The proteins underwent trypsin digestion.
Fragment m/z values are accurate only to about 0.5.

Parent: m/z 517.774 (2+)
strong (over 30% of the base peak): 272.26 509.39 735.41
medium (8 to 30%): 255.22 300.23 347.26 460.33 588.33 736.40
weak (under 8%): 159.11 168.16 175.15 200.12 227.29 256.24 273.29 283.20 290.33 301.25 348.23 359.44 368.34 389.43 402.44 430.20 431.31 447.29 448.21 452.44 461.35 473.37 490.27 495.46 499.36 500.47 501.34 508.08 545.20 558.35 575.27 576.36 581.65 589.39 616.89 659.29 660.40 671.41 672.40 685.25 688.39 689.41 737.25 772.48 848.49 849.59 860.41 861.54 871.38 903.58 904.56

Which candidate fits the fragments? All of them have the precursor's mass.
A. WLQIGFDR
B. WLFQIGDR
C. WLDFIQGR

Option B: WLFQIGDR.

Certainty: 0.99
Fragment assignments:
347.26,y3
460.33,y4
588.33,y5
735.41,y6
368.34,y6(2+)
848.49,y7
300.23,b2
447.29,b3
575.27,b4
688.39,b5
283.20,b2-NH3
671.41,b5-NH3
272.26,a2
660.40,a5
448.21,b3 M+1
461.35,y4 M+1
576.36,b4 M+1
589.39,y5 M+1
672.40,b5-NH3 M+1
689.41,b5 M+1
736.40,y6 M+1
849.59,y7 M+1